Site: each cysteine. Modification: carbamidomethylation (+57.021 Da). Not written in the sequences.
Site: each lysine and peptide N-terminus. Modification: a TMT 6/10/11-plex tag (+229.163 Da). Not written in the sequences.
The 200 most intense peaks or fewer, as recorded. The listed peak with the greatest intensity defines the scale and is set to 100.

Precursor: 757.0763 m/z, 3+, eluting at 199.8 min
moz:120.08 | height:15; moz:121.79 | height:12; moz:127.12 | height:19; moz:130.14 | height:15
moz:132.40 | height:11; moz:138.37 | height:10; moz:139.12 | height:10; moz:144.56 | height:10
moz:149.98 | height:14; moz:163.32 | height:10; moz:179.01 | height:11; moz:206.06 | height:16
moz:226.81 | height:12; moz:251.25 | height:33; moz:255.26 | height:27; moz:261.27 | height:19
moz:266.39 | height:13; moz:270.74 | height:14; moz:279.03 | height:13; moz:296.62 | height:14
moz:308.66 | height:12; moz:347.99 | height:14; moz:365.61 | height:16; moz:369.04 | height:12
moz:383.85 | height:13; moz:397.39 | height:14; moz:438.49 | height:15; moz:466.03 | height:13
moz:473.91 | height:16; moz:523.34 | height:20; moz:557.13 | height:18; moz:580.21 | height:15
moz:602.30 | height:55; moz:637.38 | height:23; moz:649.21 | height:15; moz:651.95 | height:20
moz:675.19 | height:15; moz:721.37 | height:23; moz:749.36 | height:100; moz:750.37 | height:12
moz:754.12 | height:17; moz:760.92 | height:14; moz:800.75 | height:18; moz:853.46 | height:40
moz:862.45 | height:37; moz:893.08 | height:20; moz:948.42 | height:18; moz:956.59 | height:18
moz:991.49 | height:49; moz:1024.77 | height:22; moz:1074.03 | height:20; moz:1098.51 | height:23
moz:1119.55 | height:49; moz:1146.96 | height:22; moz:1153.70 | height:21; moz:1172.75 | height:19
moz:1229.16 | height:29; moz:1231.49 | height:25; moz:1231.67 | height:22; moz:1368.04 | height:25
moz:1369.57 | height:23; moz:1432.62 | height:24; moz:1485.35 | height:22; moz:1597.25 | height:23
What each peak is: 523.34 is y2+ | 637.38 is y3+ | 853.46 is y5+ | 602.30 is b3+ | 749.36 is b4+ | 862.45 is b5+ | 991.49 is b6+ | 1119.55 is b7+ | 721.37 is a4+ | 120.08 is imm(F) | 127.12 is tag reporter | 130.14 is tag reporter | 750.37 is b4+ isotope
Best candidate: EDQFLEQLALSENFK
ID confidence: confident
Modified residues: only the fixed ones; Molecular formula: C97[13C]8H163N21[15N]2O32; Precursor error: +1.2 ppm; Share of listed intensity explained: 34%; Cleavages seen: 8 of 14; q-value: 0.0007; Source protein: VWFA domain-containing protein (MGAL_10B045153, A0A8B6F364); Protein's organism: Mytilus galloprovincialis; Measured neutral mass: 2268.207 Da; Order not fixed by the main ion series: E1-Q3, L8-L10, S11-E12, F14-K15

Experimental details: This sample is of Mytilus galloprovincialis origin. Sample conditions: run type: fraction series; material: gills; mixed conditions: control, solvent control (acetone) and TDCPP 10 µg/L at 7 and 28 days; extract: high pH reversed-phase peptide fraction; fraction: fraction 4. The protease here was trypsin. The mass spectrometer used for acquisition was LTQ Orbitrap Elite.